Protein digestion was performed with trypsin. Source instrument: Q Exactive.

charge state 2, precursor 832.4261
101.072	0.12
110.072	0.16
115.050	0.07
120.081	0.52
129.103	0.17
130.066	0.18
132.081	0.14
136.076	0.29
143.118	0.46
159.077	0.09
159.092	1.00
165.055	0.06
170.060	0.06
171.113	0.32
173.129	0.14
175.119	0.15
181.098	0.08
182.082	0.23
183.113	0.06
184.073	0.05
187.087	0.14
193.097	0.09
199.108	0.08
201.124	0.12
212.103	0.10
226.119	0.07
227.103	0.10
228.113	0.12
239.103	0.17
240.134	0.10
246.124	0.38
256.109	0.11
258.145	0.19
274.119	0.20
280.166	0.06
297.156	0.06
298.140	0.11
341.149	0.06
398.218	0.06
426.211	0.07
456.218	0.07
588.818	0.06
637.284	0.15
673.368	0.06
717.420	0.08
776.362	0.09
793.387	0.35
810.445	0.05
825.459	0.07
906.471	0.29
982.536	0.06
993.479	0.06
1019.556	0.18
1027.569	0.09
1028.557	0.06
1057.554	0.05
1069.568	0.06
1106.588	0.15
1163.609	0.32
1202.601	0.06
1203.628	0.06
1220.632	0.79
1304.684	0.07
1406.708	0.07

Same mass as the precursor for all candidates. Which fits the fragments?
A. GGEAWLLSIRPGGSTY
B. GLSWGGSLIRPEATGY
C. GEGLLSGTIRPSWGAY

B, that is, GLSWGGSLIRPEATGY. Looking at matched b and y ions, we get 2 for A, 13 for B and 1 for C.

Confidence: very high, 99%
Fragment annotation: 159.09 [immonium W] | 1220.63 [y12] | 143.12 [a2] | 246.12 [internal-SW-CO] | 793.39 [y7] | 1163.61 [y11] | 171.11 [b2] | 906.47 [y8] | 136.08 [immonium Y] | 182.08 [y1] | 274.12 [internal-SW] | 258.15 [b3] | 1019.56 [y9] | 239.10 [y2] | 1106.59 [y10] | 637.28 [y6] | 173.13 [internal-LS-CO] | 201.12 [internal-LS] | 298.14 [internal-PEA] | 256.11 [internal-SW-H2O] | 227.10 [internal-PE] | 240.13 [b3-H2O] | 159.08 [internal-TG] | 776.36 [y7-NH3] | 1027.57 [b10] | 199.11 [internal-PE-CO] | 426.21 [b4-H2O] | 115.05 [internal-GG] | 1406.71 [y13] | 183.11 [internal-LS-H2O]